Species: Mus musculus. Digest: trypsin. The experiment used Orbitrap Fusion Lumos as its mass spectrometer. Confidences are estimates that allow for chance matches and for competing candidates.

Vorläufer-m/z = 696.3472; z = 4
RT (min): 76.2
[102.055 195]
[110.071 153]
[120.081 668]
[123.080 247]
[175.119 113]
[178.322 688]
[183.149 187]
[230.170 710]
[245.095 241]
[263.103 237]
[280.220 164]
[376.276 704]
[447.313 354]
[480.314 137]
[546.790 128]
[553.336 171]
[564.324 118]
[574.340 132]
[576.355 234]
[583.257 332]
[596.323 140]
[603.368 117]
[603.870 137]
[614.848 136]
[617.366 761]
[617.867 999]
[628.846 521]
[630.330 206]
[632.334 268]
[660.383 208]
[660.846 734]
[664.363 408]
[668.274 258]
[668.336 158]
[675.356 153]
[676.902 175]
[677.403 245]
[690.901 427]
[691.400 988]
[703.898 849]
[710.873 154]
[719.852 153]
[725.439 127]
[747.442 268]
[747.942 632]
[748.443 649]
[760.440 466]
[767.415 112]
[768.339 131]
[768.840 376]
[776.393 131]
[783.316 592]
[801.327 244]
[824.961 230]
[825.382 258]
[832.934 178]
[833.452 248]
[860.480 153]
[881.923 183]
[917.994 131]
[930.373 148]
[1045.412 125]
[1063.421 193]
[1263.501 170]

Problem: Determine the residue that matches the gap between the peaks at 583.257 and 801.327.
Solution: The gap comes to 218.070. The residue that fits is tryptophan (W) with dioxidation, residue mass 218.069.

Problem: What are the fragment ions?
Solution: 102.055 [immonium E] | 120.081 [immonium F] | 230.170 [whole tag] | 376.276 [y1] | 447.313 [y2] | 574.340 [int SEK(+229.16)] | 576.355 [y3] | 583.257 [b3] | 660.383 [y8²⁺] | 703.898 [y9²⁺] | 760.440 [y10²⁺] | 783.316 [b4-H2O] | 801.327 [b4] | 824.961 [y11²⁺] | 833.452 [y6] | 860.480 [y12²⁺] | 917.994 [y13²⁺] | 1045.412 [b6-H2O] | 1063.421 [b6] | 1263.501 [b8]

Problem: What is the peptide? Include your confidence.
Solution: (+229.16)-FC(+45.99)GW(+31.99)FDAELSEK(+229.16)GAEEAK(+229.16)
Posterior probability: 0.90
Could also be: -

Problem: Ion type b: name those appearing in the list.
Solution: b3, b4, b6 and b8.

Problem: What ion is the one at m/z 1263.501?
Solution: Peak m/z 1263.501 -> b8: the first 8 residues (FCGWFDAE), charge 1+.

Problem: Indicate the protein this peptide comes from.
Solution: Phosphoglycerate mutase 2 (Pgam2, O70250), residues 22 to 39.